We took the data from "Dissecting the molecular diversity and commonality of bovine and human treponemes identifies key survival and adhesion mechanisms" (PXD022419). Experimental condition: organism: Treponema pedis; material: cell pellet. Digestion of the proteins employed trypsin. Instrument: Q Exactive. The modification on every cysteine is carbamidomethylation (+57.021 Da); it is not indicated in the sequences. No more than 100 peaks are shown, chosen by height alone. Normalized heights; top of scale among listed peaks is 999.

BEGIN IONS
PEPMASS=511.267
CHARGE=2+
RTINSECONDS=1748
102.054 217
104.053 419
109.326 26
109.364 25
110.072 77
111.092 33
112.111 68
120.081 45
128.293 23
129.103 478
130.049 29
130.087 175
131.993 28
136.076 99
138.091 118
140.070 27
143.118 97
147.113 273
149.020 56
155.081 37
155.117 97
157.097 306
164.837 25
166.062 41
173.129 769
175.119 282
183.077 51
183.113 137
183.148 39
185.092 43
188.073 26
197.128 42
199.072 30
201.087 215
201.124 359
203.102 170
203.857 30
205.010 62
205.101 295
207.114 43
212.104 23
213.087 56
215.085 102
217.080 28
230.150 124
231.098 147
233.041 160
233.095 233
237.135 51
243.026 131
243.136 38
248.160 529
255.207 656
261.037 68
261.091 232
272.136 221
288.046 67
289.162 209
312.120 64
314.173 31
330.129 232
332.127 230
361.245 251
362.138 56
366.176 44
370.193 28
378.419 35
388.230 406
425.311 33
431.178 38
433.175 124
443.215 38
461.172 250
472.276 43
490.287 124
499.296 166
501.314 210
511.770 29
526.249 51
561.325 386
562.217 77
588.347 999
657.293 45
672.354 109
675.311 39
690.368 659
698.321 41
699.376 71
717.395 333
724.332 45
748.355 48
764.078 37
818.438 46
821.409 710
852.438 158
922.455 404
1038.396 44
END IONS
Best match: VTMEAEITK
Confidence in the match: 0.99
Chemical formula: C43H76N10O16S
Calculated monoisotopic mass: 1020.5161 Da
Intensity explained: 48%
Bonds covered: 8 of 8
Protein: NADH oxidase (TPE_0842, S5ZYX1)
Order not shown by the fragments: none
Matched peaks:
| m/z | ion |
|---|---|
| 147.113 | y1 |
| 248.160 | y2 |
| 361.245 | y3 |
| 490.287 | y4 |
| 561.325 | y5 |
| 690.368 | y6 |
| 821.409 | y7 |
| 922.455 | y8 |
| 201.124 | b2 |
| 129.103 | y1-18 |
| 130.087 | y1-17 |
| 230.150 | y2-18 |
| 472.276 | y4-18 |
| 237.135 | y4-17^2 |
| 672.354 | y6-18 |
| 183.113 | b2-18 |
| 173.129 | a2 |
| 312.120 | internal-EAE-18 |
| 314.173 | internal-AEI |
| 330.129 | internal-EAE |
| 332.127 | internal-MEA |
| 362.138 | internal-TME |
| 433.175 | internal-TMEA |
| 443.215 | internal-EAEI |
| 461.172 | internal-MEAE |
| 102.054 | imm E |
| 104.053 | imm M |